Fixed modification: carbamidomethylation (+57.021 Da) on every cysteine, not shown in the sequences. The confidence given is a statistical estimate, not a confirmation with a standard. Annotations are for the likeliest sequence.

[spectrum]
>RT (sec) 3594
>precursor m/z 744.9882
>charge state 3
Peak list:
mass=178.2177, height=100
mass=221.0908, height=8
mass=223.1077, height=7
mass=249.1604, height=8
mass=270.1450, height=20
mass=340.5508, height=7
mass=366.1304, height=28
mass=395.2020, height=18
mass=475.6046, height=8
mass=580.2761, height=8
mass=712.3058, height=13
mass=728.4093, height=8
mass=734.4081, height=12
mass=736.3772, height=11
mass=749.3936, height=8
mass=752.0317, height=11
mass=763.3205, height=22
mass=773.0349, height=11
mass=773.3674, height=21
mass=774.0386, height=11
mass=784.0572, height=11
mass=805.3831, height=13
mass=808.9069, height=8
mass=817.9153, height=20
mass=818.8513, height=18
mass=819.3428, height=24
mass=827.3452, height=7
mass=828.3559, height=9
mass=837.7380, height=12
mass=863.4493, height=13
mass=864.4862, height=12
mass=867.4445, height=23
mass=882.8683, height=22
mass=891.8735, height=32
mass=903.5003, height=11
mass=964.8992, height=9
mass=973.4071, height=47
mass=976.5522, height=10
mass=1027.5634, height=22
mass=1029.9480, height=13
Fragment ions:
* 270.1450 = b3-H2O
* 395.2020 = y3
* 712.3058 = y6
* 763.3205 = y12^2
* 818.8513 = y13-NH3^2
* 827.3452 = y13^2
* 882.8683 = y14-H2O^2
* 891.8735 = y14^2
* 964.8992 = y15-NH3^2
* 973.4071 = y15^2
* 1029.9480 = y16^2
Candidate: SSLYEQMGDHK[GG]MAMDGYR
Confidence: probable, 90%
Competing matches: none found
Calculated mass: 2231.9398 Da; Matched intensity: 33%; Bonds covered: 7 of 17; From protein: General transcription factor 3C polypeptide 3 (GTF3C3, Q9Y5Q9); Location: 258-275; Species: Homo sapiens

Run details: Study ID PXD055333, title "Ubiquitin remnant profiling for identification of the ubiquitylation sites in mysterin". Sample species: Homo sapiens. Experimental condition: strain: HEK293T; material: cells; genotype: mysterin wild type overexpression; extract: K-ε-GG ubiquitin remnant peptide enrichment. Proteolysis was carried out with trypsin. Spectra were recorded on Orbitrap Fusion Lumos using HCD fragmentation.